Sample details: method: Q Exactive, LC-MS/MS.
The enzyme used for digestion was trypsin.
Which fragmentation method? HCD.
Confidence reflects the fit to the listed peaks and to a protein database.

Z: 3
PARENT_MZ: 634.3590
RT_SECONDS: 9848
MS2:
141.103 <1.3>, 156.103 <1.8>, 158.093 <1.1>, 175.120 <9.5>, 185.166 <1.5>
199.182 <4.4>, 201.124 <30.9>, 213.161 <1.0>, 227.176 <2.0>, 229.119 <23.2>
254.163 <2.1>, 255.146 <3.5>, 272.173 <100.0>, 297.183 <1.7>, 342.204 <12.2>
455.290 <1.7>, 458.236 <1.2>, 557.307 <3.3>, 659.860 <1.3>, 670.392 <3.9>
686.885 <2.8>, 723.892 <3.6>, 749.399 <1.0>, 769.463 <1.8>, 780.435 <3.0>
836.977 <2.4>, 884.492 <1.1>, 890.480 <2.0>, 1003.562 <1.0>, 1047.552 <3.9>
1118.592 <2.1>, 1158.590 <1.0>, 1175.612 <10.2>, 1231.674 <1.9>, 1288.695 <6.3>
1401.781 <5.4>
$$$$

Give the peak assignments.
272.173 [y2], 201.124 [a2], 229.119 [b2], 342.204 [b3], 175.120 [y1], 199.182 [internal IL-CO], 670.392 [y6], 723.892 [y12++], 255.146 [y2-NH3], 557.307 [y5], 780.435 [y13++], 836.977 [y14++], 1118.592 [b9], 254.163 [y2-H2O], 227.176 [internal IL], 1231.674 [b10], 455.290 [b4], 185.166 [internal LV-CO], 659.860 [y11++], 458.236 [y4], 158.093 [y1-NH3], 213.161 [internal LV]

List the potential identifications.
DILIQYDRTLLVADPR 99%